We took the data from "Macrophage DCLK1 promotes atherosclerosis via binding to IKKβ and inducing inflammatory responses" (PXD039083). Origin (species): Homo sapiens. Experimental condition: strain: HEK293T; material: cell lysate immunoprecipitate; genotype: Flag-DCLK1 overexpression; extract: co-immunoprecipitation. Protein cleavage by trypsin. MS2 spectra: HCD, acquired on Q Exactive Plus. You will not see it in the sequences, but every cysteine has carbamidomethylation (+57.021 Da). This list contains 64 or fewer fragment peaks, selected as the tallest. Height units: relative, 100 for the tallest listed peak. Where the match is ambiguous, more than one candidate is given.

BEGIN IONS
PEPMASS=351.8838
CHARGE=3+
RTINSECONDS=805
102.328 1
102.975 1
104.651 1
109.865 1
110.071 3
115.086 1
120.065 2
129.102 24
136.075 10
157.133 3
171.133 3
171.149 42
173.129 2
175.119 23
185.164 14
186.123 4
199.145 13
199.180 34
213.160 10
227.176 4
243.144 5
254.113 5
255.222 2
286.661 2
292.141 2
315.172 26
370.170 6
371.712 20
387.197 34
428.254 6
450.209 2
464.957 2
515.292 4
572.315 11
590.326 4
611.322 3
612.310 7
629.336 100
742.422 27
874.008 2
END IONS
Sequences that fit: {"VVLIGGKPDR": 0.99}
PTMs: none | Molecular formula: C47H84N14O13 | Calculated mass: 1052.6342 Da | Mass error: -4.4 ppm | Share of listed intensity explained: 84% | Source protein: Heterogeneous nuclear ribonucleoprotein K (HNRNPK, P61978) | Protein's organism: Homo sapiens
Annotation: y1 at 175.12; y3 at 387.20; y4 at 515.29; y5 at 572.32; y5^2 at 286.66; y6 at 629.34; y6^2 at 315.17; y7 at 742.42; y7^2 at 371.71; y8^2 at 428.25; b2 at 199.15; y3-NH3 at 370.17; y6-H2O at 611.32; y6-NH3 at 612.31; a2 at 171.15; int. VL-CO at 185.16; int. GK at 186.12; int. LI-CO at 199.18; int. VL at 213.16; int. LI at 227.18; int. GGK at 243.14